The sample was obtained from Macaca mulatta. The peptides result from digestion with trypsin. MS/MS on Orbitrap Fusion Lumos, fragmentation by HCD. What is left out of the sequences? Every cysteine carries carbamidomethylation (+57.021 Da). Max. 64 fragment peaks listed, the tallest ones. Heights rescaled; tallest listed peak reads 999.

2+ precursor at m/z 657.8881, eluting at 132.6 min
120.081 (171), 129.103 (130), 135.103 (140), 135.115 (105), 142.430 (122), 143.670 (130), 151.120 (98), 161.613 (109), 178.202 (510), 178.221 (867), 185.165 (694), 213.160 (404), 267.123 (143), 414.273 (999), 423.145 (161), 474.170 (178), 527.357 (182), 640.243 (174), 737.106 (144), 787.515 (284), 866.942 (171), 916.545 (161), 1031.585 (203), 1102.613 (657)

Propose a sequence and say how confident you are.
VLADEFIIPGLK - 0.99

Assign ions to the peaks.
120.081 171 imm(F)
129.103 130 y1-H2O
135.103 140 unassigned
135.115 105 unassigned
142.430 122 unassigned
143.670 130 unassigned
151.120 98 unassigned
161.613 109 unassigned
178.202 510 unassigned
178.221 867 unassigned
185.165 694 a2
213.160 404 b2
267.123 143 unassigned
414.273 999 y4
423.145 161 unassigned
474.170 178 unassigned
527.357 182 y5
640.243 174 unassigned
737.106 144 unassigned
787.515 284 y7
866.942 171 unassigned
916.545 161 y8
1031.585 203 y9
1102.613 657 y10

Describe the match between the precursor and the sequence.
The m/z calculates to 657.8870, so the error is +1.6 ppm.

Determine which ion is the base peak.
The signal at m/z 414.273 corresponds to y4, namely the last 4 residues (PGLK), charge 1+.